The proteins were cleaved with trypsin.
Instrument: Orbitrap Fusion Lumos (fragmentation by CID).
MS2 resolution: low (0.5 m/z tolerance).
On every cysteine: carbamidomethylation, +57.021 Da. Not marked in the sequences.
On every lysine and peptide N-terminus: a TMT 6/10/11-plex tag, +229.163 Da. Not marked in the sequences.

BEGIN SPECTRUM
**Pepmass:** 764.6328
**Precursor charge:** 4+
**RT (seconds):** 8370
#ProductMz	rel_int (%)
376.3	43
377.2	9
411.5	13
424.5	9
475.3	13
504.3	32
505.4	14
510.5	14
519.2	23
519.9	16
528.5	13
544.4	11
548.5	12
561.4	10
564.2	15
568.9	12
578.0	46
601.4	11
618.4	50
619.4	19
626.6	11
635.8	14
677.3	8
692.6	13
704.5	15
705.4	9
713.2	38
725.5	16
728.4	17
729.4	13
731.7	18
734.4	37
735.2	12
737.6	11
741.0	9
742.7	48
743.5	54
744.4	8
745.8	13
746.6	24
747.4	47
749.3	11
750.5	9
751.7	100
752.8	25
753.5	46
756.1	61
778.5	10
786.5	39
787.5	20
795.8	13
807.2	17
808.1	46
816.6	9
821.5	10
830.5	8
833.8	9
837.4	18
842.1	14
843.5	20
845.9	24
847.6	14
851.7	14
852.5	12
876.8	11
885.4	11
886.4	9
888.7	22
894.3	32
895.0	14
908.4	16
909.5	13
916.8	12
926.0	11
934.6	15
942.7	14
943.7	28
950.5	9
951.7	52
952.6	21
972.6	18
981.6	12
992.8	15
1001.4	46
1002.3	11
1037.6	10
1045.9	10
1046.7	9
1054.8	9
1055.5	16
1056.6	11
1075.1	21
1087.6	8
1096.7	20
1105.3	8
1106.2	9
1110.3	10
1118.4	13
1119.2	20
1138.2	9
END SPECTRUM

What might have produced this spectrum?
SLNW(+3.99)SSFVDNTFAEEFTTQNQK [probable, 85%] or anything else [unlikely, 15%]

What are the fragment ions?
y1 = 376.3, y1+i = 377.2, y2 = 504.3, y2+i = 505.4, b3 = 544.4, y3-NH3 = 601.4, y3 = 618.4, y3+i = 619.4, y4-H2O = 728.4, b4 = 734.4, b4+i = 735.2, b11^2 = 742.7, y11^2 = 786.5, b12^2 = 816.6, b5 = 821.5, y5 = 847.6, y13^2 = 894.3, b6 = 908.4, y14^2 = 951.7, y15^2 = 1001.4, b7 = 1055.5, b7+i = 1056.6, b17^2 = 1105.3

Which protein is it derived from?
LIM domain and actin-binding protein 1 (LIMA1, Q9UHB6), residues 704 to 725.

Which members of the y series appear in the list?
y1, y2, y3, y5, y11, y13, y14 and y15.

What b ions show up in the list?
b3, b4, b5, b6, b7, b11, b12 and b17.

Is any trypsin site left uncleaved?
No missed sites.